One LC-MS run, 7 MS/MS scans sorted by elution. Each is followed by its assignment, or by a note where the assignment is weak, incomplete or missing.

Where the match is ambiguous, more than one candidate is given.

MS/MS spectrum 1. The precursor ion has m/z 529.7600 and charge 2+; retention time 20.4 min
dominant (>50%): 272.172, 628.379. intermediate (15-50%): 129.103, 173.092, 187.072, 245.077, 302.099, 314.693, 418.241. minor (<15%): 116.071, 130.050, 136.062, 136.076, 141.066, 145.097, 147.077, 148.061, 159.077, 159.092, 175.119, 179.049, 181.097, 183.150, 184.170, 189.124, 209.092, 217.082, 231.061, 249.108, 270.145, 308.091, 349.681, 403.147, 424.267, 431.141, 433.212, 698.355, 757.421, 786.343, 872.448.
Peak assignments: 418.24 is y4; 628.38 is y6 +PL; 314.69 is y6 2+; 757.42 is y7 +E; 872.45 is y8 +D; 187.07 is b2 +AD; 302.10 is b3 +D; 431.14 is b4 +E; 159.08 is a2; 403.15 is a4; 424.27 is int. PLGR
First choice: ADDEPLGRVS
Posterior probability: 0.90
Alternative assignments: none in contention

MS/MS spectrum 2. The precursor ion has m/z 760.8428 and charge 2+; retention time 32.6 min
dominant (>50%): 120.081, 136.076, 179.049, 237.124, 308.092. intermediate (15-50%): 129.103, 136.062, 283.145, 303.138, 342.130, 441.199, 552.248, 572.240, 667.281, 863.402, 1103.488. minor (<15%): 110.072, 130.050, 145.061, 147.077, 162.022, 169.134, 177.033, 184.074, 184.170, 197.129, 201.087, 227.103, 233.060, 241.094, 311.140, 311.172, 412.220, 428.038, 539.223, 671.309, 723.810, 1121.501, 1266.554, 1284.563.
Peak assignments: 237.12 is y2 +FA; 539.22 is b5; 667.28 is b6 +Q; 863.40 is b8 +PV; 1121.50 is b11 +NGS; 1284.56 is b12 +Y; 1103.49 is b11-H2O; 552.25 is b11-H2O 2+; 1266.55 is b12-H2O; 145.06 is int. GS; 169.13 is int. PV-CO; 197.13 is int. PV; 283.15 is int. YF-CO; 311.14 is int. YF; 311.17 is int. PVN; 110.07 is immonium H; 120.08 is immonium F; 136.08 is immonium Y
First choice: ASEHNQPVNGSYFA
Posterior probability: 0.90
Alternative assignments: none in contention

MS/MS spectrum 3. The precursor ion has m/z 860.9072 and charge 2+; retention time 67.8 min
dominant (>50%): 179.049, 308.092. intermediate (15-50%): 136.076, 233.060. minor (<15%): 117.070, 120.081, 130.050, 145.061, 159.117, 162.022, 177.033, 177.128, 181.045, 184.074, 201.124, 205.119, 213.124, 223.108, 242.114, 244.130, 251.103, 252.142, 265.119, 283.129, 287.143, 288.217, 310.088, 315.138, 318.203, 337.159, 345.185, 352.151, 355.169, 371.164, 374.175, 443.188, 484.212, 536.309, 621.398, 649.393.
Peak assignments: 283.13 is y2 +YT; 265.12 is y2-H2O; 352.15 is y3-H2O; 443.19 is b6-H2O; 120.08 is immonium F; 136.08 is immonium Y
First choice: TGSSGAAATQSLFTASYT
Posterior probability: 0.60
Alternative assignments: another sequence or form, probability 0.40

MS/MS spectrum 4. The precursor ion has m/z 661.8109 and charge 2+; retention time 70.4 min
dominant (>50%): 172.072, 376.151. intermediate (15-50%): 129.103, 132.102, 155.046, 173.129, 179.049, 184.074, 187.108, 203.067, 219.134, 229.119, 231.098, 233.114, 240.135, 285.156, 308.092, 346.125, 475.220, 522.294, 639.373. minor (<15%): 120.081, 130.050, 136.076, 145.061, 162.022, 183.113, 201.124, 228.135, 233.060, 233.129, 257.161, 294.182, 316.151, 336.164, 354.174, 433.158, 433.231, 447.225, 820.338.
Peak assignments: 132.10 is y1 +I; 219.13 is y2 +S; 172.07 is b2 +GN; 285.16 is b3 +L; 201.12 is y2-H2O; 316.15 is y3-H2O; 155.05 is b2-NH3; 257.16 is a3; 346.13 is int. TED; 376.15 is int. PYD; 433.16 is int. TEDS; 475.22 is int. PYDV; 136.08 is immonium Y
First choice: GNLPYDVTEDSI
Posterior probability: 0.90
Alternative assignments: none in contention

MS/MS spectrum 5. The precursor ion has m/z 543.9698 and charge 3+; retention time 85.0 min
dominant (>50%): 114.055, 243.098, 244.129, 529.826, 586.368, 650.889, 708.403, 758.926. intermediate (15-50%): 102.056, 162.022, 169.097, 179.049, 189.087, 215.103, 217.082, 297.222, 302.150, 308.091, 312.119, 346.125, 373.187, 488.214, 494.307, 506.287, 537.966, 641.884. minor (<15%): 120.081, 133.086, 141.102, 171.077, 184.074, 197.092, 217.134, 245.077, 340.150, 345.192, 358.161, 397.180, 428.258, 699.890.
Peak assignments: 494.31 is y8 2+; 529.83 is y9 2+ +A; 586.37 is y10 2+ +L; 650.89 is y11 2+ +E; 708.40 is y12 2+ +D; 758.93 is y13 2+ +T; 506.29 is y13 3+; 114.06 is b1 +(+42.01)-A; 215.10 is b2 +T; 641.88 is y11-H2O 2+; 699.89 is y12-NH3 2+; 197.09 is b2-H2O; 312.12 is b3-H2O; 537.97 is p-H2O 3+; 189.09 is int. TD-CO; 217.08 is int. TD; 245.08 is int. DE; 340.15 is int. DEL-H2O; 346.13 is int. TDE; 358.16 is int. DEL; 102.06 is immonium E
First choice: (+42.01)-ATDELASKLSRRLQ
Posterior probability: 0.90
Alternative assignments: none in contention

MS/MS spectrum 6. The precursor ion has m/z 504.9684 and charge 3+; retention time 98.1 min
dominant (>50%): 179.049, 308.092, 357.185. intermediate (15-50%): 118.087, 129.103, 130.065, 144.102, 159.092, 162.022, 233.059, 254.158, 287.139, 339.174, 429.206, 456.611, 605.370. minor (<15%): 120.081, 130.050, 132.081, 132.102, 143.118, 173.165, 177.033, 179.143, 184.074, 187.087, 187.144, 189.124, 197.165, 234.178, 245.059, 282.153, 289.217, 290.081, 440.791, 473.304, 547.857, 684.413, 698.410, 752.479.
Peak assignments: 118.09 is y1 +V; 752.48 is b7; 440.79 is b8 2+ +K; 547.86 is b10 2+ +TI; 605.37 is b11 2+ +D; 698.41 is b12 2+ +W; 159.09 is immonium W
First choice: (+42.01)-AGRKLALKTIDWV
Posterior probability: 0.90
Alternative assignments: none in contention

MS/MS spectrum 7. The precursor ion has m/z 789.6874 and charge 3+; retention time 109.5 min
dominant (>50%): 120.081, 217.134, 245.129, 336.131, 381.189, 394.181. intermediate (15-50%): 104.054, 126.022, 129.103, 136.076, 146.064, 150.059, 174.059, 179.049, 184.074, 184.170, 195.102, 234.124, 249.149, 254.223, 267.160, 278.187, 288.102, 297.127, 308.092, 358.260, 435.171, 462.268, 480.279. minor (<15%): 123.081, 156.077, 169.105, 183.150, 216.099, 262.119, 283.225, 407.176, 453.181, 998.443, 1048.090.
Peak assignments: 150.06 is y1 +M; 297.13 is y2 +F; 394.18 is y3 +P; 174.06 is b1 +(+42.01)-M; 288.10 is b2 +N; 435.17 is b3 +F; 998.44 is b8; 146.06 is a1; 407.18 is a3; 104.05 is immonium M; 120.08 is immonium F; 136.08 is immonium Y
First choice: (+42.01)-MNFSGKYQLQSQENFEPFM
Posterior probability: 0.90
Alternative assignments: none in contention

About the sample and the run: Source organism: Mus musculus. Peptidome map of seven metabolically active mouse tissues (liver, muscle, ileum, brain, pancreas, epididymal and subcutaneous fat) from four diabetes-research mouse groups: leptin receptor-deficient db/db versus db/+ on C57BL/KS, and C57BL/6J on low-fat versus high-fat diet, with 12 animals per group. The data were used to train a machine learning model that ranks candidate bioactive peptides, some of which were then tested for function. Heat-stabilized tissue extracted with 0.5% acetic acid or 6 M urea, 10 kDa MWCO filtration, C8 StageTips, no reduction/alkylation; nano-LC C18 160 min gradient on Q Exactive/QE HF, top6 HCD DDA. Measurement was carried out with no protease digestion. Spectra were acquired by HCD fragmentation.